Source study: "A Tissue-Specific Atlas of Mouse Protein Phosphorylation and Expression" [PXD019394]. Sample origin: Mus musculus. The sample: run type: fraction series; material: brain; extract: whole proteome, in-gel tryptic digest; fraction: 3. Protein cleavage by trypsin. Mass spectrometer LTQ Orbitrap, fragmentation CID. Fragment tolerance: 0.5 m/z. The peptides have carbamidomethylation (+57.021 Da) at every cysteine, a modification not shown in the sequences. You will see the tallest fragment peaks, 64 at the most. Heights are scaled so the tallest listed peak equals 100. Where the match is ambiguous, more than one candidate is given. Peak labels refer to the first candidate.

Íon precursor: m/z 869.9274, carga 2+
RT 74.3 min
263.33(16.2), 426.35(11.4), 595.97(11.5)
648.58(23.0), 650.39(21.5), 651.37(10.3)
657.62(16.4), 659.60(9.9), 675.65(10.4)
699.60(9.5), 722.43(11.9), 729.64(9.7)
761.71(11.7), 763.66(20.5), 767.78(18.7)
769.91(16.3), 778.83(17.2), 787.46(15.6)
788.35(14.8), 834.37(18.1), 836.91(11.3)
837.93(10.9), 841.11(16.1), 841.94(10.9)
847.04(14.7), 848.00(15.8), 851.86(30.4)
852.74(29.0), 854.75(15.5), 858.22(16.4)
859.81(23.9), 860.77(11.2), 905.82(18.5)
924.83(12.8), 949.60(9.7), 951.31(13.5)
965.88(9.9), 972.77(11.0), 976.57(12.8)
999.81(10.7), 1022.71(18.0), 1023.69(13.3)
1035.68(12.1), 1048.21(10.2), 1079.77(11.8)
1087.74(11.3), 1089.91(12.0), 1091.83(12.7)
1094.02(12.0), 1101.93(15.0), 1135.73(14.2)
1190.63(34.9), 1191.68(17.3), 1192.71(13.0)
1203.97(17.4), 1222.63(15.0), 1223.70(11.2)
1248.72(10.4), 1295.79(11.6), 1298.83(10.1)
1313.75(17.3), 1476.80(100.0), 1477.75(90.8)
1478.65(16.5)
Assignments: 263.33 [y(2)], 426.35 [y(3)], 650.39 [y(5)], 651.37 [y(5) 13C], 699.60 [b(7)-H2O], 763.66 [y(6)], 976.57 [b(9)], 1022.71 [y(8)], 1023.69 [y(8) 13C], 1135.73 [y(9)], 1222.63 [y(10)], 1223.70 [y(10) 13C], 1295.79 [b(12)-H2O], 1313.75 [b(12)], 1476.80 [b(13)], 1477.75 [b(13) 13C]
Sequence: NSTLTSLCVLSHYPF (confidence 99%)
Mods: only the fixed ones
Molecular formula: C78H119N19O24S
Error: +0.4 ppm
Explained intensity: 36%
Cleavages seen: 7 of 14
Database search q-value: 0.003
From protein: MAP kinase-activating death domain protein (Madd, Q80U28)
Neutral mass: 1737.840 Da